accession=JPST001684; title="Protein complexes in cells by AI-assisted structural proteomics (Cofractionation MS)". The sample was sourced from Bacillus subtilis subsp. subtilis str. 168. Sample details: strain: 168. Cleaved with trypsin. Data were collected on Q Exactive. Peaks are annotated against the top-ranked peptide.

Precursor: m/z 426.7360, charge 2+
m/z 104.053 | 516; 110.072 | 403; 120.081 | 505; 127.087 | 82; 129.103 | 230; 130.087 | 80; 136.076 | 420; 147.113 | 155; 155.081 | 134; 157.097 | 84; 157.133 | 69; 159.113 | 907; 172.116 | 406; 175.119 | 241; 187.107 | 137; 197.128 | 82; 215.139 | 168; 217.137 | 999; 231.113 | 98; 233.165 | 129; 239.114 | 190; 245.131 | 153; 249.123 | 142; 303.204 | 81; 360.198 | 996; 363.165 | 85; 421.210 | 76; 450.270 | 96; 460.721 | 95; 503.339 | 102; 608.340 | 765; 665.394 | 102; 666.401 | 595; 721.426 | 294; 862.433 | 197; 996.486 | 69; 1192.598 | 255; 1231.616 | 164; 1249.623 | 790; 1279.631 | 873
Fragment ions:
| m/z | ion |
|---|---|
| 147.113 | y1 |
| 303.204 | y3 |
| 450.270 | y4 |
| 608.340 | y6 |
| 721.426 | y7 |
| 245.131 | b2 |
| 129.103 | y1-H2O |
| 130.087 | y1-NH3 |
| 217.137 | a2 |
| 363.165 | int. SAFG |
| 104.053 | imm. M |
| 120.081 | imm. F |
Sequences that fit:
1. MLSAFGVK - firm, 98%
Elemental formula: C39H65N9O10S
Theoretical neutral mass: 851.4575 Da
Precursor error: -0.1 ppm
Explained intensity: 33%
Bond coverage: 5 of 7
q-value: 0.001
Protein: 3-phosphoshikimate 1-carboxyvinyltransferase (aroA, P20691)
Residues: 197-204